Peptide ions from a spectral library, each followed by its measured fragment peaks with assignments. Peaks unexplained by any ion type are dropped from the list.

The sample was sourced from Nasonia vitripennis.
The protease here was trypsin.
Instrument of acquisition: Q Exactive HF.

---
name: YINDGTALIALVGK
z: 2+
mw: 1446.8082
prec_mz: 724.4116
masses: [129.102, 130.086, 136.076, 147.112, 186.123, 200.138, 204.134, 228.134, 230.076, 249.159, 277.154, 287.098, 298.211, 303.202, 369.248, 391.196, 416.287, 487.323, 506.219, 600.406, 713.493, 784.532, 942.597, 1057.625, 1153.645, 1154.633, 1171.665]
heights: [12, 3, 70, 4, 3, 3, 21, 4, 6, 100, 18, 3, 3, 12, 3, 4, 9, 15, 2, 10, 9, 12, 13, 10, 3, 4, 31]
ann: ["y1-H2O", "y1-NH3", "immonium Y", "y1", "y2-H2O", "int(IN-CO)", "y2", "int(IN)", "int(ND)", "a2", "b2", "int(NDG)", "int(ALI)", "y3", "int(ALIA)", "b3", "y4", "y5", "b4", "y6", "y7", "y8", "y10", "y11", "y12-H2O", "y12-NH3", "y12"]
P(correct): 99%

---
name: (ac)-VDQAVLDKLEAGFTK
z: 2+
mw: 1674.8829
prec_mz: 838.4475
masses: [120.081, 129.102, 130.086, 142.086, 147.112, 172.108, 200.103, 230.149, 244.092, 248.160, 257.112, 315.128, 385.171, 395.229, 414.198, 438.198, 439.182, 452.249, 456.207, 523.286, 527.281, 555.277, 561.316, 610.849, 646.362, 652.327, 668.361, 701.387, 701.882, 710.395, 759.388, 765.411, 767.906, 829.441, 829.938, 893.506, 990.523, 1006.560, 1008.532, 1024.564, 1103.606, 1121.616, 1153.612, 1202.683, 1220.685, 1224.652, 1291.721, 1402.749, 1534.811]
heights: [7, 11, 8, 11, 11, 2, 2, 6, 58, 23, 19, 17, 46, 6, 4, 2, 2, 13, 100, 25, 4, 29, 2, 6, 11, 14, 4, 5, 17, 9, 2, 20, 19, 4, 9, 22, 2, 2, 36, 2, 4, 71, 8, 2, 42, 2, 25, 2, 2]
ann: ["immonium F", "y1-H2O", "y1-NH3", "b1", "y1", "int(QA-CO)", "int(QA)", "y2-H2O", "int(DQ)", "y2", "b2", "int(DQA)", "b3", "y3", "int(DQAV)", "b4-H2O", "b4-NH3", "y4", "b4", "y5", "a5", "b5", "y10(2+)", "y11(2+)", "y12(2+)", "y6", "b6", "y13-H2O(2+)", "y13-NH3(2+)", "y13(2+)", "y14-NH3(2+)", "y7", "y14(2+)", "precursor-H2O(2+)", "precursor-NH3(2+)", "y8", "y9-H2O", "b9-H2O", "y9", "b9", "y10-H2O", "y10", "b10", "y11-H2O", "y11", "b11", "y12", "y13-NH3", "y14"]
P(correct): 99%